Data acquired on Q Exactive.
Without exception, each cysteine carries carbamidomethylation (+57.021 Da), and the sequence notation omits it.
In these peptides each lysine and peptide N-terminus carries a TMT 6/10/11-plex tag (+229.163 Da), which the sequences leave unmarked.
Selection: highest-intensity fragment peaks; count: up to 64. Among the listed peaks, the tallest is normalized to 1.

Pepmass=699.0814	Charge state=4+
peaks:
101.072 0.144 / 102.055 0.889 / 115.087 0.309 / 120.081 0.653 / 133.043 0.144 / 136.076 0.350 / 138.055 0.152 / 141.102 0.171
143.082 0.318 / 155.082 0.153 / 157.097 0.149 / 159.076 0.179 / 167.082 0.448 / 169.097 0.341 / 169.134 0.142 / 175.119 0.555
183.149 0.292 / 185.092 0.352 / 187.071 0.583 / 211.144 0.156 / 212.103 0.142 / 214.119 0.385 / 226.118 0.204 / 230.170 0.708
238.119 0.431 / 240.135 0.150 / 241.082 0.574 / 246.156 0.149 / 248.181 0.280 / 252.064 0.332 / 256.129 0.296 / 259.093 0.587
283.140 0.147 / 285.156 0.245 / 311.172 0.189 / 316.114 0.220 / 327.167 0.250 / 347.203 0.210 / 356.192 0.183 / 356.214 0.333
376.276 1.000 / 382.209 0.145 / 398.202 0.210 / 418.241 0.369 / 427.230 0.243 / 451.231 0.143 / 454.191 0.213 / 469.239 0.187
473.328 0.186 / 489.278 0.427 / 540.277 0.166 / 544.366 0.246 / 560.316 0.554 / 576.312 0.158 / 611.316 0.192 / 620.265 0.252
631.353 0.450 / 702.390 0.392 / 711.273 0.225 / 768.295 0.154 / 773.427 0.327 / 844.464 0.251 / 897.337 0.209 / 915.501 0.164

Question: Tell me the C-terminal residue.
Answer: Arginine, R.

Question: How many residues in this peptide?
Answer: Residue count: 28.

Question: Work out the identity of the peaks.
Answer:
102.06  imm. E
230.17  tag ion
175.12  y1
560.32  y6
631.35  y7
238.12  int PSA-H2O
489.28  y5
702.39  y8
214.12  int AAA
418.24  y4
356.21  b2-H3PO4
773.43  y9
256.13  int PSA
844.46  y10
327.17  int PSAA
285.16  int AAAA
711.27  b4
316.11  int GEE
454.19  b2
398.20  int PSAAA
347.20  y3
897.34  b6
469.24  int PSAAAA
915.50  y11
768.30  b5
246.16  y2
133.04  imm. C(cam)

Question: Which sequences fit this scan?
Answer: GS[Phospho]PCGEEELPSAAAAAAAAAAAAAATAR
Reliability: secure, 99%

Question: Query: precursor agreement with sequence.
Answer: Referenced to the computed m/z of 699.0824, the error is -1.4 ppm.